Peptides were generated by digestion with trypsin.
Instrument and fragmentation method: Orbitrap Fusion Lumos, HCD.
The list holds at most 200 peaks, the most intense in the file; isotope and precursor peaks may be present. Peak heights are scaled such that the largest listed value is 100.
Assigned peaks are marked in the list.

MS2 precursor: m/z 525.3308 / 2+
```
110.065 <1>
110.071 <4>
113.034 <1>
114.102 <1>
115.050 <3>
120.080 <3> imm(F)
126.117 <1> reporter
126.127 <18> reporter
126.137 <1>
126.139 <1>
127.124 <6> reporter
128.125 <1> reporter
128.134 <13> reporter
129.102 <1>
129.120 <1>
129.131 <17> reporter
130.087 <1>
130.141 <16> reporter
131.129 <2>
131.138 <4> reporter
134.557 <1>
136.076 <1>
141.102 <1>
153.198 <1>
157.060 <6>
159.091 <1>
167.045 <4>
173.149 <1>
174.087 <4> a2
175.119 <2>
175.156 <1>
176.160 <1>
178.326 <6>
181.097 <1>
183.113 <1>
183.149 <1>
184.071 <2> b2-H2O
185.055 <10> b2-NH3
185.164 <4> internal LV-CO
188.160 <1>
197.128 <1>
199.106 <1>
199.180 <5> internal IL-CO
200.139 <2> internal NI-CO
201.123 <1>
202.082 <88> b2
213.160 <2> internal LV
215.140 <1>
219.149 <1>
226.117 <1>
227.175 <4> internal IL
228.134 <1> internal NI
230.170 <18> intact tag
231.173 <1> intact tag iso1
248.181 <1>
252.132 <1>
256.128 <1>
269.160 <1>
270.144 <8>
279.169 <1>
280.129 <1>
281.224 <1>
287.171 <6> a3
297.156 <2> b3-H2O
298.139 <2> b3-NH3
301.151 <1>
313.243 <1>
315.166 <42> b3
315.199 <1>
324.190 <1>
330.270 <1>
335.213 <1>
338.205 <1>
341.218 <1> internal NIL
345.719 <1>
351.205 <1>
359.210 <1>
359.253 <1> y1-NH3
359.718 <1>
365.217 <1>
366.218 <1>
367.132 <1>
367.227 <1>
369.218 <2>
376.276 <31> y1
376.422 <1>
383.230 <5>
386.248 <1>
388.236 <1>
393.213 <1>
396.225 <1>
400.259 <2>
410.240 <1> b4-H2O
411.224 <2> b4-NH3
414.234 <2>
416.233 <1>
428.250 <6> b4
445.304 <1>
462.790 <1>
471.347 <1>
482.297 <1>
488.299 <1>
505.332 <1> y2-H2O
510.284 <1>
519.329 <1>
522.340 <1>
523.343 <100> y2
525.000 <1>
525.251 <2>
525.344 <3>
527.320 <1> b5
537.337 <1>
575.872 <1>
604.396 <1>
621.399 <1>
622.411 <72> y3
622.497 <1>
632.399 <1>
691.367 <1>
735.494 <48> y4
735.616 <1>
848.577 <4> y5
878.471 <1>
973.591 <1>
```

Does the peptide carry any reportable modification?
Yes, report a TMT 6/10/11-plex tag on K7.

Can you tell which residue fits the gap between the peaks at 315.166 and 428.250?
A residue mass of 113.084, that of leucine or isoleucine (L/I), matches the observed gap of 113.084.

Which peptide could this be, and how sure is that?
SNILVFK(+229.16) (prob. 0.98)